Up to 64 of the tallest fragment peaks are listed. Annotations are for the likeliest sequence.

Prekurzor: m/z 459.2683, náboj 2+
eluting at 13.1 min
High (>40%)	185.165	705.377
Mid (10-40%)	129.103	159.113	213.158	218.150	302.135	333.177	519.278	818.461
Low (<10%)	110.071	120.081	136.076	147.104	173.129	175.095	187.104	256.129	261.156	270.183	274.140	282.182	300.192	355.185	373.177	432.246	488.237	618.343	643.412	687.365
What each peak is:
  218.15 y2
  333.18 y3
  432.25 y4
  519.28 y5
  618.34 y6
  705.38 y7
  818.46 y8
  213.16 b2
  300.19 b3
  129.10 y1-H2O
  687.37 y7-H2O
  282.18 b3-H2O
  185.17 a2
  256.13 internal-SVS-H2O
  274.14 internal-SVS
  302.14 internal-SVD
Match: VISVSVDAK
Certainty: 99%
Molecular formula: C40H72N10O14
Calculated monoisotopic mass: 916.5229 Da
Error: -1.0 ppm
Order not fixed by the main ion series: A8-K9

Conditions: The protease used was trypsin.